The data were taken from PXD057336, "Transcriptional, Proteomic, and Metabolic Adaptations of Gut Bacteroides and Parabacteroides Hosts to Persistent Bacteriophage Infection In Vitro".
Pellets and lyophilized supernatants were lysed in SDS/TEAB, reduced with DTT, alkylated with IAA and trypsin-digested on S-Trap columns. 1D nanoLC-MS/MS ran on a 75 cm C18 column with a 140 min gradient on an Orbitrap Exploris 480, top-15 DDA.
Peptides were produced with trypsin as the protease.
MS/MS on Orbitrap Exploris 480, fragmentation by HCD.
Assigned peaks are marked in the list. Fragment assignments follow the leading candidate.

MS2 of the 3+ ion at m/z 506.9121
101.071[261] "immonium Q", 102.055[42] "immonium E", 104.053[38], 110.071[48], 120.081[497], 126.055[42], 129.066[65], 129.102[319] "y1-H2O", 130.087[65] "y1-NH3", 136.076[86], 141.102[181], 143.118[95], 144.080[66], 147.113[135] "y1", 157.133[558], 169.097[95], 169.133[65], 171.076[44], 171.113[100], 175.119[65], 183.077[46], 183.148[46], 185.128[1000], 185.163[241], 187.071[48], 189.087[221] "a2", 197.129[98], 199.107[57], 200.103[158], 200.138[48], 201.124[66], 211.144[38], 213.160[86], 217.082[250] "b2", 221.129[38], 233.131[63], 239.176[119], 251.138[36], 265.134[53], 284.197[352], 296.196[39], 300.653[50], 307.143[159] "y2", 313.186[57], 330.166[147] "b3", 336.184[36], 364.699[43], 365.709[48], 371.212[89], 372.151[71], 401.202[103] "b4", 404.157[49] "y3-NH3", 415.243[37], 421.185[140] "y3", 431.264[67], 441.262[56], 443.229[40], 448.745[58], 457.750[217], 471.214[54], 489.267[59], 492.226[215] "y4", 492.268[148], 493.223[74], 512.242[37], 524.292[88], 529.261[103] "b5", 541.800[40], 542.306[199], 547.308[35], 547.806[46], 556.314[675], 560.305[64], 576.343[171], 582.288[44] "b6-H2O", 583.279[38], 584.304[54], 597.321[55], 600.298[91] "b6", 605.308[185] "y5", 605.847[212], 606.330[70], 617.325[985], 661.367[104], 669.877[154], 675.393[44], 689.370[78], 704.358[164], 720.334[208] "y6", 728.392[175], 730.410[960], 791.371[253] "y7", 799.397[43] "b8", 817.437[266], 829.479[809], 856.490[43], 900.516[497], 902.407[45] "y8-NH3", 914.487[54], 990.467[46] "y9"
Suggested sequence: SELAQAQADLANC(+57.02)K (prob. 99%)
Modifications: carbamidomethylation on C13
Chemical formula: C61H103N19O24S
Monoisotopic mass: 1517.7144 Da
Bonds covered: 12 of 13
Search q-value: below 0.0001
Organism: Bacteroides intestinalis
Neutral mass: 1517.714 Da
Residues whose order the peaks leave open: S1-E2
Likely also present: IAVIGENAVK, 2+, precursor 507.30. Ions: b2 (185.128) | b3 (284.197) | y4 (431.264) | y5 (560.305) | y6 (617.325) | y7 (730.410) | y8 (829.479) | y9 (900.516)